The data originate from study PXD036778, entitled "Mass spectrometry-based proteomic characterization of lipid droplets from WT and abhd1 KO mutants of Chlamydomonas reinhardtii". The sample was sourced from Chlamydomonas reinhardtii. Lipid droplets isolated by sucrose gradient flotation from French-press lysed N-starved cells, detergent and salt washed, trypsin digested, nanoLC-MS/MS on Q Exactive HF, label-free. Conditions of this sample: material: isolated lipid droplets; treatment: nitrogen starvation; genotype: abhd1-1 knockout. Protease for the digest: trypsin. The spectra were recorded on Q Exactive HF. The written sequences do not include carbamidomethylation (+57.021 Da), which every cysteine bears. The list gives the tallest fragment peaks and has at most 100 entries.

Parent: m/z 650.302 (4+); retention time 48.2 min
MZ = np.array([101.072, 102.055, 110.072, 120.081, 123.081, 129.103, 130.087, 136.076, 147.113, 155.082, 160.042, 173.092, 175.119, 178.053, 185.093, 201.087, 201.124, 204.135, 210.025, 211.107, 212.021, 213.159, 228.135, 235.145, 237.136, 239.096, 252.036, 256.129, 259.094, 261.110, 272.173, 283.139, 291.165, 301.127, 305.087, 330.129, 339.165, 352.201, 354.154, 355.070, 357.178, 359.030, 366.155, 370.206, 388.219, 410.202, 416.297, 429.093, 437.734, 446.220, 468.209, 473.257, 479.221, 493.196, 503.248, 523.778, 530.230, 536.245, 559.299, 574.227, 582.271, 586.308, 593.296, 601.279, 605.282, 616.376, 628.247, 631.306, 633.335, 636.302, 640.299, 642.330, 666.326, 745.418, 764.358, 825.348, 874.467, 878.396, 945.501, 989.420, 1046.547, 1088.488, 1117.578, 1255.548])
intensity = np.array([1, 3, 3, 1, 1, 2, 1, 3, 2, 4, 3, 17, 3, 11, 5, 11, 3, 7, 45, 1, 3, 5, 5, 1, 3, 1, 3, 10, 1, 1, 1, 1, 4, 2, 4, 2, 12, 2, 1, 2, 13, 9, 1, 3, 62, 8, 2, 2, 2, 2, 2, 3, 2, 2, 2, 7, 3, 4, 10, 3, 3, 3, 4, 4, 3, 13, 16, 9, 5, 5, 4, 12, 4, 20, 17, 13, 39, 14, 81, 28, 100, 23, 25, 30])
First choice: AEEVQVHYAGTAAQQHNNFDPSGK
Conf.: very likely
Other contenders: none
Modified residues: none
Molecular formula: C111H164N34O39
Matched intensity: 27%
From protein: Uncharacterized protein (CHLRE_02g115900v5, A0A2K3E3A6)
Neutral mass: 2597.179 Da
Residues whose order the peaks leave open: A1-E2, V4-A13, Q14-H16, N18-F19
Marked peaks: 388.219 y4, 1255.548 y23-17^2, 173.092 a2, 764.358 y7, 878.396 y8, 357.178 internal EVQ, 339.165 internal EVQ-18, 201.087 b2, 204.135 y2, 636.302 y11^2, 291.165 y3, 110.072 Imm-H, 102.055 Imm-E, 136.076 Imm-Y, 370.206 y4-18, 330.129 b3, 129.103 y1-18, 503.248 y5, 147.113 y1, 366.155 internal HNN, 120.081 Imm-F, 130.087 y1-17, 101.072 Imm-Q